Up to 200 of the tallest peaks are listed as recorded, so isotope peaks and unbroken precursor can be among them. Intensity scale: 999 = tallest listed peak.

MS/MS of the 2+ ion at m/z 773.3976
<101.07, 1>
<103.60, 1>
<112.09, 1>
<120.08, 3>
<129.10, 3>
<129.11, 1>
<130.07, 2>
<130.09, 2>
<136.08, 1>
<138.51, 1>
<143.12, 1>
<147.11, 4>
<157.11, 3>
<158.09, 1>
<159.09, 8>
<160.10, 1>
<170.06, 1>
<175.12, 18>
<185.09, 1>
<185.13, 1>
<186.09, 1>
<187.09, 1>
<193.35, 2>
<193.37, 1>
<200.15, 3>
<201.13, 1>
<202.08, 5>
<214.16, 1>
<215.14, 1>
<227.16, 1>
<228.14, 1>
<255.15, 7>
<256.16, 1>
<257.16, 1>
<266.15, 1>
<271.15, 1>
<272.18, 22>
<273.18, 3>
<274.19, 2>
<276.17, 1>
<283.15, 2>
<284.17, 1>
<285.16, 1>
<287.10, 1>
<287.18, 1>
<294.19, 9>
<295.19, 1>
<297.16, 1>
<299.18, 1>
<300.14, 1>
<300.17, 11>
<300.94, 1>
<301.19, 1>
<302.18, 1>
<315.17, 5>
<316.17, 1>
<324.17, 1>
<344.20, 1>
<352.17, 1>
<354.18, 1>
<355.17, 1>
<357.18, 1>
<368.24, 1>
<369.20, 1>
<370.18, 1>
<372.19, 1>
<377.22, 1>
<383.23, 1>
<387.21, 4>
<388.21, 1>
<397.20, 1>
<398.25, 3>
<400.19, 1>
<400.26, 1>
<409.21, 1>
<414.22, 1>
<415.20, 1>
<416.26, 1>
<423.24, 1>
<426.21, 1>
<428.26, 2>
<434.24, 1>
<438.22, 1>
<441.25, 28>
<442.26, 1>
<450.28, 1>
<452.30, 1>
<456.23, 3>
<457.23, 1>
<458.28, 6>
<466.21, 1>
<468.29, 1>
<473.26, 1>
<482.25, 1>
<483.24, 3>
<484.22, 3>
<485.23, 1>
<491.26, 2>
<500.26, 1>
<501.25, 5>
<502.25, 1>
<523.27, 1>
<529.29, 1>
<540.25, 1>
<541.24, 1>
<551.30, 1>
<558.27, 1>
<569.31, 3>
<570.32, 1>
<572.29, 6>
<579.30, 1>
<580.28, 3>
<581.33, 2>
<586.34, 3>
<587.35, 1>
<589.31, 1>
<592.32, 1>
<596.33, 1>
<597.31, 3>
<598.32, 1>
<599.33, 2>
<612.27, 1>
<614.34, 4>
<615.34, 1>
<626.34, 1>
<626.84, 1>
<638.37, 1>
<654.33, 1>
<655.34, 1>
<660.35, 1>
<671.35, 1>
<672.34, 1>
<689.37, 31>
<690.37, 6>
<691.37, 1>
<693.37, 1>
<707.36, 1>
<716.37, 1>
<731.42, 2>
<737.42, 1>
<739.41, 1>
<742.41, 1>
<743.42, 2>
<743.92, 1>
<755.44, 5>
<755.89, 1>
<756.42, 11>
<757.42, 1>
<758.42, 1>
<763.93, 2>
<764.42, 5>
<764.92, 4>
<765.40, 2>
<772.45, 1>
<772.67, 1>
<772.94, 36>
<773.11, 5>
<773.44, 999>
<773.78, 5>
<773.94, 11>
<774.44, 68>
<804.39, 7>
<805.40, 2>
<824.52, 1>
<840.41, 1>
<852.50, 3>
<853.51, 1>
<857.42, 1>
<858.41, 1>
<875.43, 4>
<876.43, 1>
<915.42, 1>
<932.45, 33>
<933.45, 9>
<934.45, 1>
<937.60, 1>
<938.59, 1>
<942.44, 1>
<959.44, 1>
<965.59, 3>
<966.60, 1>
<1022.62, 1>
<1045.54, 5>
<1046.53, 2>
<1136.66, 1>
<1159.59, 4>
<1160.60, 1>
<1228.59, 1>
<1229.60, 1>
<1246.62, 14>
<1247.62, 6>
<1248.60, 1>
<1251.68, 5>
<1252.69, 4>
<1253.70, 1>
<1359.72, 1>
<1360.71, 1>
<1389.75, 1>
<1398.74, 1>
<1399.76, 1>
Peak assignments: 175.12: y1; 276.17: y2; 377.22: y3; 434.24: y4; 491.26: y5; 592.32: y6; 689.37: y7; 804.39: y8; 875.43: y9; 438.22: y9(2+); 932.45: y10; 1045.54: y11; 523.27: y11(2+); 1159.59: y12; 1246.62: y13; 300.17: b2; 387.21: b3; 501.25: b4; 614.34: b5; 671.35: b6; 742.41: b7; 857.42: b8; 157.11: y1-18; 158.09: y1-17; 473.26: y5-18; 672.34: y7-17; 858.41: y9-17; 915.42: y10-17; 1228.59: y13-18; 1229.60: y13-17; 369.20: b3-18; 483.24: b4-18; 484.22: b4-17; 596.33: b5-18; 597.31: b5-17; 654.33: b6-17; 840.41: b8-17; 272.18: a2; 586.34: a5; 201.13: LS internal; 202.08: SN internal; 228.14: NI internal; 285.16: NIG internal; 297.16: LSN-18 internal; 315.17: LSN internal; 357.18: IGAD internal; 372.19: SNIG internal; 428.26: LSNI internal; 112.09: imm R-17; 129.11: imm R; 159.09: imm W; 160.10: imm W iso1; 273.18: a2 iso1; 316.17: LSN internal iso1; 388.21: b3 iso1; 485.23: b4-17 iso1; 587.35: a5 iso1; 598.32: b5-17 iso1; 615.34: b5 iso1; 655.34: b6-17 iso1; 690.37: y7 iso1; 691.37: y7 iso2; 805.40: y8 iso1; 876.43: y9 iso1; 933.45: y10 iso1; 934.45: y10 iso2; 1046.53: y11 iso1; 1247.62: y13 iso1
Leading candidate: WLSNIGADPTGGTTR
Estimated confidence: high, 99%
Other candidates: none
PTMs: none
Monoisotopic mass: 1544.7583 Da
Error: +14.4 ppm
Intensity explained: 16%
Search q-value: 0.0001
Probably co-isolated: RPVVGETIIGNDFK, 2+, precursor 772.94. Ions: 147.11: y1; 294.19: y2; 409.21: y3; 452.30: b4; 580.28: y5; 638.37: b6; 852.50: b8; 965.59: b9; 1022.62: b10; 1136.66: b11; 1251.68: b12

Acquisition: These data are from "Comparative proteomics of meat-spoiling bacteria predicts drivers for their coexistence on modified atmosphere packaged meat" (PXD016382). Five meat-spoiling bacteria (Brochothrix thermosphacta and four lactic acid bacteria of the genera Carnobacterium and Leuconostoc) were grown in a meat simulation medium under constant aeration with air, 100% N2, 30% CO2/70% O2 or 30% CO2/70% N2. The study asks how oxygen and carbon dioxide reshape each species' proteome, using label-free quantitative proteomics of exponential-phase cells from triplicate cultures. Experimental condition: material: bacterial cells; medium: meat simulation medium; time: exponential growth phase. Digestion protease: trypsin. MS instrument: Q Exactive HF-X | fragmentation: HCD.